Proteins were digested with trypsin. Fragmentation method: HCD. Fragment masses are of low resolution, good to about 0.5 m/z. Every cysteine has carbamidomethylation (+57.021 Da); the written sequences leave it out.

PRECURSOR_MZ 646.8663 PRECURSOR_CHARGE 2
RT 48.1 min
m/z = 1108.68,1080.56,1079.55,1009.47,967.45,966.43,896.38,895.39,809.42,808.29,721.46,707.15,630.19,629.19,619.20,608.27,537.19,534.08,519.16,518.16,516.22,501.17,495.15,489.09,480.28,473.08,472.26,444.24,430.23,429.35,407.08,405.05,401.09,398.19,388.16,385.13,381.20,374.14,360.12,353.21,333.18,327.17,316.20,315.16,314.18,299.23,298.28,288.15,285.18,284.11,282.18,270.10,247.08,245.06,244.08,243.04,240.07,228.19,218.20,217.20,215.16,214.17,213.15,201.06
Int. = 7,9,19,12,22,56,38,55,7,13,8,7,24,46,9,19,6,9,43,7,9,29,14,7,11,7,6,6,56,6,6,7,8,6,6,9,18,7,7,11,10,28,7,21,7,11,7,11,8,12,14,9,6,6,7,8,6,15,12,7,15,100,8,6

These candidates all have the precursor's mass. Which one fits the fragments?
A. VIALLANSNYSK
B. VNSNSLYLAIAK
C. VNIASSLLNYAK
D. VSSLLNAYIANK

C, i.e. VNIASSLLNYAK. Matched ions (b and y): 5 for A, 3 for B, 13 for C and 1 for D.

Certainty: 0.99
Interpreted peaks: 201.06: y2-NH3, 214.17: b2, 218.20: y2, 299.23: a3, 327.17: b3, 381.20: y3 or b4-NH3, 398.19: b4, 495.15: y4, 608.27: y5, 721.46: y6, 808.29: y7, 809.42: y7 M+1, 895.39: y8, 896.38: y8 M+1, 966.43: y9, 967.45: y9 M+1, 1079.55: y10, 1080.56: y10 M+1